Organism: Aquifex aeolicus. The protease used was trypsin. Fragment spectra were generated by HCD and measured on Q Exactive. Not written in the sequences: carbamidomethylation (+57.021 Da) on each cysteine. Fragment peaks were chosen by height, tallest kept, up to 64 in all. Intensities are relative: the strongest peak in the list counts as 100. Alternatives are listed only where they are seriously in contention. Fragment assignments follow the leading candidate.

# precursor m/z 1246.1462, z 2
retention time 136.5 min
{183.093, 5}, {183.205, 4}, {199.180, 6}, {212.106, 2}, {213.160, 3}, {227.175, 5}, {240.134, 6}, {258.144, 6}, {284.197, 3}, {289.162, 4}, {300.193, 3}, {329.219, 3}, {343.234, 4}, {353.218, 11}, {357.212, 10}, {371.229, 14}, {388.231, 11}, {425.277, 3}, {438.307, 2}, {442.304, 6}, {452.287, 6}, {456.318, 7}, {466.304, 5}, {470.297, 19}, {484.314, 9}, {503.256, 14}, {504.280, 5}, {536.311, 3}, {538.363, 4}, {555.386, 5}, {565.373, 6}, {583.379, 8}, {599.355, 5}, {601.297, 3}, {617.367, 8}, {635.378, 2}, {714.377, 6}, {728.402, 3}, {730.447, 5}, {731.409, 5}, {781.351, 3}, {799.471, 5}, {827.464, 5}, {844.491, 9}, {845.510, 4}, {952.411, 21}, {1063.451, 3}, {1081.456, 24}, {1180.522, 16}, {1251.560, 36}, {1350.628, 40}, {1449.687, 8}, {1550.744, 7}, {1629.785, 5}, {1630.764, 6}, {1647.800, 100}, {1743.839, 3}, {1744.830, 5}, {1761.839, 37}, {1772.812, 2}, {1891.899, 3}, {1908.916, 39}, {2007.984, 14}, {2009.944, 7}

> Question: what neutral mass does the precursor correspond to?
From (m/z − 1.00728) × 2 we get 2490.278 Da.

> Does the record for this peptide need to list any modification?
No, nothing to report.

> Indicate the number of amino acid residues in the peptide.
23 amino acid residues.

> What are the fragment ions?
y2 (289.16), y3 (388.23), y4 (503.26), y6 (781.35), y8 (952.41), y9 (1081.46), y10 (1180.52), y11 (1251.56), y12 (1350.63), y13 (1449.69), y14 (1550.74), y15 (1647.80), y16 (1761.84), y17 (1908.92), y18 (2007.98), b2 (227.18), b3 (284.20), b4 (371.23), b5 (484.31), b6 (583.38), b7 (730.45), b8 (844.49), y9-H2O (1063.45), y15-H2O (1629.79), y15-NH3 (1630.76), y16-H2O (1743.84), b4-H2O (353.22), b5-H2O (466.30), b6-H2O (565.37), b8-NH3 (827.46), a2 (199.18), a4 (343.23), a5 (456.32), a6 (555.39), int. LV (213.16), int. IGS-H2O (240.13), int. IGS (258.14), int. SLV (300.19), int. GSLV (357.21), y16-H2O M+1 (1744.83)

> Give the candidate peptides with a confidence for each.
IIGSLVFNPTVVAVEGNYDDVNR
Estimated probability: 0.99
Other contenders: none